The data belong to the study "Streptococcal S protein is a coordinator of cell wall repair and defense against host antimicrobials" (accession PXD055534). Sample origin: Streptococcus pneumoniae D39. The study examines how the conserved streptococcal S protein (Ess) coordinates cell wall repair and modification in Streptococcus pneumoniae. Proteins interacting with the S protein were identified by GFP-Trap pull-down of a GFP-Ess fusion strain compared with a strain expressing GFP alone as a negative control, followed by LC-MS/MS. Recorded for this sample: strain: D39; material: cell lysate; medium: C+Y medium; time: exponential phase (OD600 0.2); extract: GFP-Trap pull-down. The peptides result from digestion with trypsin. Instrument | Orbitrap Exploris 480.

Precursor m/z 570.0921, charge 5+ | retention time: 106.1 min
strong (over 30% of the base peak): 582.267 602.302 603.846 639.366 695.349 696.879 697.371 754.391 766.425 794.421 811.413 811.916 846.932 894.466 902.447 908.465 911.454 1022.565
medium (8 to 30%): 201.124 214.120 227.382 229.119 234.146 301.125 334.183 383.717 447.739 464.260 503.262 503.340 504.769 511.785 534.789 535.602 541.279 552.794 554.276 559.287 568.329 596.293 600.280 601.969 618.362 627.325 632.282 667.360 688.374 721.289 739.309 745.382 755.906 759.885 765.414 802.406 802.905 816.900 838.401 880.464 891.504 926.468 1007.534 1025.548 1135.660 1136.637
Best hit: EGLYHIVNVEANDDAALKEFDRLSK, probability 0.99
Modified residues: none | Formula: C125H196N34O42 | Theoretical neutral mass: 2845.4246 Da | Error: -0.2 ppm | Matched intensity: 69% | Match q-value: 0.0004 | From protein: Small ribosomal subunit protein bS6 (rpsF, Q04JK8) | Location: 57-81 | Neutral mass: 2845.424 Da | Order not fixed by the main ion series: E1-H5, I6-N8, E19-F20, D21-L23, S24-K25
Ion assignments: {"695.349": "b6-H2O", "908.465": "b8-H2O", "582.267": "b5-H2O", "754.391": "y13^2", "794.421": "b7-H2O", "811.916": "y14^2 iso1", "696.879": "y12^2", "811.413": "y14^2", "894.466": "y7", "846.932": "y15^2", "639.366": "y11^2", "603.846": "y10^2", "911.454": "y16^2", "1022.565": "y8", "902.447": "y16-H2O^2", "745.382": "y13-H2O^2", "568.329": "y9^2", "1007.534": "b9-H2O", "600.280": "b5", "802.905": "y14-NH3^2", "511.785": "y8^2", "214.120": "int. VN", "503.262": "y13^3", "541.279": "y14^3", "201.124": "int. LS", "618.362": "y5", "926.468": "b8", "447.739": "y7^2", "1135.660": "y9", "229.119": "int. VE", "504.769": "b9-NH3^2", "802.406": "y14-H2O^2", "1025.548": "b9", "234.146": "y2", "464.260": "int. HIVN", "688.374": "y12-NH3^2"}